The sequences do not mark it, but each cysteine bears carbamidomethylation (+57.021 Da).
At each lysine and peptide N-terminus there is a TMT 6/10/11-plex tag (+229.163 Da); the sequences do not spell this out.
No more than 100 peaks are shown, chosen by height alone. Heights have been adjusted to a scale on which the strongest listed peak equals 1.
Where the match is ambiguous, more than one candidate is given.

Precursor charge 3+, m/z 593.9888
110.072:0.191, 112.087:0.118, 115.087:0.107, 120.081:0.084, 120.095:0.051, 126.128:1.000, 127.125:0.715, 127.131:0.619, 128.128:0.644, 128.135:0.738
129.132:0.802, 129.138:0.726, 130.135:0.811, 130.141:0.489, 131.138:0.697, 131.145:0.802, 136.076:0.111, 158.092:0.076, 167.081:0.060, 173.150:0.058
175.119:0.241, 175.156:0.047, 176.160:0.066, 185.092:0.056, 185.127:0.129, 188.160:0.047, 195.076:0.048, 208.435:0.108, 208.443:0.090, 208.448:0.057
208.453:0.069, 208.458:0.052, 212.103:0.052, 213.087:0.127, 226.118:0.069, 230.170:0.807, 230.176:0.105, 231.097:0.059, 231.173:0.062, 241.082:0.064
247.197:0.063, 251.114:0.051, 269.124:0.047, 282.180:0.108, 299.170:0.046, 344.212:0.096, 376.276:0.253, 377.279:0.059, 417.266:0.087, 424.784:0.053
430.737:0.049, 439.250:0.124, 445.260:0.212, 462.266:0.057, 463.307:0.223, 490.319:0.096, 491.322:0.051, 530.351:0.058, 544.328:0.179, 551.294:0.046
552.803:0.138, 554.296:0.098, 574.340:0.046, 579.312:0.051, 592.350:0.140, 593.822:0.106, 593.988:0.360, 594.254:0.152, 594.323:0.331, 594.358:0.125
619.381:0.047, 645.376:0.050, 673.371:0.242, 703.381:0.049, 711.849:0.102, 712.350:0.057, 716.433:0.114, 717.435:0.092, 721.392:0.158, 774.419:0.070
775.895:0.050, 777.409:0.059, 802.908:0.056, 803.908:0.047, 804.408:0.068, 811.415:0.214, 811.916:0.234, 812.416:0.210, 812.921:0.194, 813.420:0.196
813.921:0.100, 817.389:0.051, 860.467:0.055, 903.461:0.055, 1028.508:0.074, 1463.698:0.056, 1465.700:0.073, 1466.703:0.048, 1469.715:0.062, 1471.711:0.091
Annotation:
376.28,y1+
463.31,y2+
592.35,y3+
721.39,y4+
439.25,y5++
554.30,y7++
344.21,b1+
445.26,b2+
544.33,b3+
673.37,b4+
774.42,b5+
903.46,b6+
574.34,y3-H2O+
703.38,y4-H2O+
860.47,y5-NH3+
430.74,y5-NH3++
417.27,a2+
645.38,a4+
593.99,p+++
112.09,imm R-NH3
230.17,intact tag
126.13,tag reporter
127.13,tag reporter
127.13,tag reporter
128.13,tag reporter
128.14,tag reporter
129.13,tag reporter
129.14,tag reporter
130.14,tag reporter
130.14,tag reporter
131.14,tag reporter
131.15,tag reporter
231.17,intact tag 13C
377.28,y1+ 13C
594.32,p+++ 13C
Peptide candidates:
  NTVETEREESK | 99%
Modified residues: only the fixed ones; Calculated monoisotopic mass: 1778.9416 Da; Error: +1.7 ppm; Explained intensity: 67%; Bonds covered: 10 of 10; Taxon: Homo sapiens; Neutral mass: 1778.945 Da; Residues whose order the peaks leave open: none

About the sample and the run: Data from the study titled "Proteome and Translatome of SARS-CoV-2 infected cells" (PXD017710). The sample is from Homo sapiens. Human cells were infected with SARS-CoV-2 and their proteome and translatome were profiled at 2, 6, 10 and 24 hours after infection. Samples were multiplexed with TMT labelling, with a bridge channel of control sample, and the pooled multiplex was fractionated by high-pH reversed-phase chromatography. Recorded for this sample: run type: fraction series; material: cells; fraction: 1. Proteins were subjected to digestion with trypsin. The fragmentation method was HCD, and the measurements were made on Q Exactive HF.